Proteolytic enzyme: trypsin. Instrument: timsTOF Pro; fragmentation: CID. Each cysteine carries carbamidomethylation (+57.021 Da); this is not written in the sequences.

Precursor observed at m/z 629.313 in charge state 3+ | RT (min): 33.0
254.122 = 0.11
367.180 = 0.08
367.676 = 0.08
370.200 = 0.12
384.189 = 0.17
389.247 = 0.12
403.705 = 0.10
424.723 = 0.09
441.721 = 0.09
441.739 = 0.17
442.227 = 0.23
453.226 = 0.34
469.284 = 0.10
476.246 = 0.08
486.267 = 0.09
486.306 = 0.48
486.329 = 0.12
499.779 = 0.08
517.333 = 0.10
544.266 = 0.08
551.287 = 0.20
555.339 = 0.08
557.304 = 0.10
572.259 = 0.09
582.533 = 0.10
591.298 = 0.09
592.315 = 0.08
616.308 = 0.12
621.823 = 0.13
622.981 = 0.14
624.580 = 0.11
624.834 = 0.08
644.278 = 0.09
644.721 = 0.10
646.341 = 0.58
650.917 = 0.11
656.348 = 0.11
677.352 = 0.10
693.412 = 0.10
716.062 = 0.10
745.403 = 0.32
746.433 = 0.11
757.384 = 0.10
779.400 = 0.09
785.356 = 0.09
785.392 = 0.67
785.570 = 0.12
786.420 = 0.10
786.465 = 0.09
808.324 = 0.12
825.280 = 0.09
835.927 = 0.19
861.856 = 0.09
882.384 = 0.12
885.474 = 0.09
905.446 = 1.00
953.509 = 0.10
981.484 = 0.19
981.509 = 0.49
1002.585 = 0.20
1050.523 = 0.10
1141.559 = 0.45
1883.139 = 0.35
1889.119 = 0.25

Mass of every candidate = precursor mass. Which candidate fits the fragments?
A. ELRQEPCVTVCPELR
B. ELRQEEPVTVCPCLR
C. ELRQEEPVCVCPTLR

Result: C, ELRQEEPVCVCPTLR. Compare the matched b and y ions: 1 for A, 7 for B and 11 for C.

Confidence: 99%
Interpreted peaks:
- 389.247: y3
- 486.306: y4
- 646.341: y5
- 745.403: y6
- 905.446: y7
- 453.226: y7^2
- 551.287: y9^2
- 656.348: b5
- 785.392: b6
- 441.721: b7^2
- 981.509: b8
- 1141.559: b9
- 469.284: y4-NH3
- 384.189: b6-H2O^2
- 953.509: a8